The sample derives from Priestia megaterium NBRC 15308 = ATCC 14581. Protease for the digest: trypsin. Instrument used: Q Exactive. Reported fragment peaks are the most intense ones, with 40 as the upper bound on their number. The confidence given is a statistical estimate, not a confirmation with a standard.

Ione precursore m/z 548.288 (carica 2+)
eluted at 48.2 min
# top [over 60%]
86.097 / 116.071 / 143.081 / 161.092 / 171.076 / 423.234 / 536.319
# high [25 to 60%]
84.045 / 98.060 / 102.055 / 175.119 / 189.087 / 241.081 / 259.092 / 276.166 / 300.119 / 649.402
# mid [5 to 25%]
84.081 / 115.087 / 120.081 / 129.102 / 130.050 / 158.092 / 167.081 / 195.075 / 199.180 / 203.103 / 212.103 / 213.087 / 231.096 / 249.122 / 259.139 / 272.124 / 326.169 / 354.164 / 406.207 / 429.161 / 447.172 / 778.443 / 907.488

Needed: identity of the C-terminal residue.
Residue: arginine (R).

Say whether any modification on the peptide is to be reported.
No, none.

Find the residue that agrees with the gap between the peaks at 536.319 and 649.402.
The distance between the peaks is 113.083, which fits the residue mass of leucine or isoleucine (L/I), 113.084.

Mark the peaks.
171.076: b2-18
536.319: y4
423.234: y3
86.097: imm L/I
161.092: a2
175.119: y1
102.055: imm E
189.087: b2
649.402: y5
84.045: imm E-18
276.166: y2
259.092: internal-EE
241.081: internal-EE-18
300.119: b3-18
231.096: internal-TE
259.139: y2-17
778.443: y6
406.207: y3-17
213.087: internal-TE-18
203.103: internal-TE-28
429.161: b4-18
120.081: imm F
158.092: y1-17
907.488: y7
249.122: internal-FT
447.172: b4

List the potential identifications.
STEEIIFTR (prob. 99%)

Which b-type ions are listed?
b2 and b4.